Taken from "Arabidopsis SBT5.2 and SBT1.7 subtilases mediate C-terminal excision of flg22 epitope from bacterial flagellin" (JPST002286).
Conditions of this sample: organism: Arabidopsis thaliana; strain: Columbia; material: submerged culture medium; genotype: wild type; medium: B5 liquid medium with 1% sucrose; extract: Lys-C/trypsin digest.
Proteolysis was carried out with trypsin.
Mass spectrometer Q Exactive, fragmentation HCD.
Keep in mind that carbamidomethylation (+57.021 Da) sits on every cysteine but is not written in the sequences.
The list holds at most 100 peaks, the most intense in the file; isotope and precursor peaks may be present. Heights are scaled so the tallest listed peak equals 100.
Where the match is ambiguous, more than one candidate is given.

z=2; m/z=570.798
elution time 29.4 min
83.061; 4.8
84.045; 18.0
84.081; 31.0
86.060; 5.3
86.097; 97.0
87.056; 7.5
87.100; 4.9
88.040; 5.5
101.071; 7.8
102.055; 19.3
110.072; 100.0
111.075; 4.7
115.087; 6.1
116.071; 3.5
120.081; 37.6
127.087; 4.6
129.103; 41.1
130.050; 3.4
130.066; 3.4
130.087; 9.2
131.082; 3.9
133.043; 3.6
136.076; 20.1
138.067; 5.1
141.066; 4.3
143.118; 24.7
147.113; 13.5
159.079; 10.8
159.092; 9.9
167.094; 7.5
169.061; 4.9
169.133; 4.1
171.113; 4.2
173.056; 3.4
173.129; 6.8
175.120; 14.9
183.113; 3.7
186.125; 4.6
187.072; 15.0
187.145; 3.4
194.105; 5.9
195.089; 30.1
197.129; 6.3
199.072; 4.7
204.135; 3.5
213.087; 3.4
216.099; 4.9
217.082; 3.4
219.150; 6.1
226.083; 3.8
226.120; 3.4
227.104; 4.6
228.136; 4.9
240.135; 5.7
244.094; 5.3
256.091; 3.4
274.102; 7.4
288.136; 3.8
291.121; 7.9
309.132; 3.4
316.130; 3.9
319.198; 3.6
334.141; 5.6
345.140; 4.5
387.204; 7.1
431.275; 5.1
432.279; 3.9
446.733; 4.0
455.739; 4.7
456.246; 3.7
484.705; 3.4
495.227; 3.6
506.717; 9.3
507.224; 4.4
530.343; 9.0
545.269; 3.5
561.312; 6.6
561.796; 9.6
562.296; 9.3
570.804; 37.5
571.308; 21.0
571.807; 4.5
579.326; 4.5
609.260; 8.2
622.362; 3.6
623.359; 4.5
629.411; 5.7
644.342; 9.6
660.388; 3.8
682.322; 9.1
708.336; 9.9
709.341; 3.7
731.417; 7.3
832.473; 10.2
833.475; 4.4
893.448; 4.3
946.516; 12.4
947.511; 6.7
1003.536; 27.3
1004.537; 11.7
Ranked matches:
- HGNTAVSWLR (prob. 0.99)
Modifications: none; Formula: C50H77N17O14; Theoretical neutral mass: 1139.5836 Da; Bond coverage: 7 of 9; Measured neutral mass: 1139.581 Da
Ions assigned:
* 110.072 = H immonium
* 86.097 = L/I immonium
* 570.804 = precursor++
* 195.089 = b2+
* 1003.536 = y9+
* 571.308 = precursor++ isotope
* 175.120 = y1+
* 946.516 = y8+
* 1004.537 = y9+ isotope
* 832.473 = y7+
* 159.092 = W immonium
* 561.796 = precursor-H2O++
* 562.296 = precursor-H2O++ isotope
* 291.121 = b3-H2O+
* 167.094 = a2+
* 87.056 = N immonium
* 731.417 = y6+
* 387.204 = int(SWL)
* 947.511 = y8+ isotope
* 561.312 = y4+
* 87.100 = L/I immonium isotope
* 111.075 = H immonium isotope
* 571.807 = precursor++ 2nd isotope
* 833.475 = y7+ isotope
* 660.388 = y5+
* 309.132 = b3+